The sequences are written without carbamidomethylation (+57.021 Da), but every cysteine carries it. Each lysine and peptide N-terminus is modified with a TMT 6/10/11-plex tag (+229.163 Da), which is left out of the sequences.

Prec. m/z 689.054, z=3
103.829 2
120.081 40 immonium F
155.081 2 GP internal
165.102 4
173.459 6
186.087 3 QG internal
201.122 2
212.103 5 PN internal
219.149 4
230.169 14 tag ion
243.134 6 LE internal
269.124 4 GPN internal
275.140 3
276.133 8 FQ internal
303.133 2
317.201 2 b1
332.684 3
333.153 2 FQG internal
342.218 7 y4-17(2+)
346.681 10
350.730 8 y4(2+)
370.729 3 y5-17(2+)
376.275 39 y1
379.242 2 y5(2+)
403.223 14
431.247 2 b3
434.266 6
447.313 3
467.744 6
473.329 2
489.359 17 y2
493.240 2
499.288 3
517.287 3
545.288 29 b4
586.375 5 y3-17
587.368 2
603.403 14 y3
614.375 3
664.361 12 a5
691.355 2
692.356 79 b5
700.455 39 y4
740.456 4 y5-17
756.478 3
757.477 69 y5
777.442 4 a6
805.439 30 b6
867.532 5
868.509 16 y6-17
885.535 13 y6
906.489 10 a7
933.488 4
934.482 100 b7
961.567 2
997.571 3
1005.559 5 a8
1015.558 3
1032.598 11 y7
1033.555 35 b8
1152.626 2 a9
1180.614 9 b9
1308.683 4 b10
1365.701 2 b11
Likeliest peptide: SGGNFLEVFQGPNLK (secure, 99%)
PTMs: only the fixed ones
Order not fixed by the main ion series: none

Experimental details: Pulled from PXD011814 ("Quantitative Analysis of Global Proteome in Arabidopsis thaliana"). Organism: Arabidopsis thaliana. Recorded for this sample: material: seedling. Digestion of the proteins employed trypsin. Spectra were acquired by HCD fragmentation; the instrument was Q Exactive.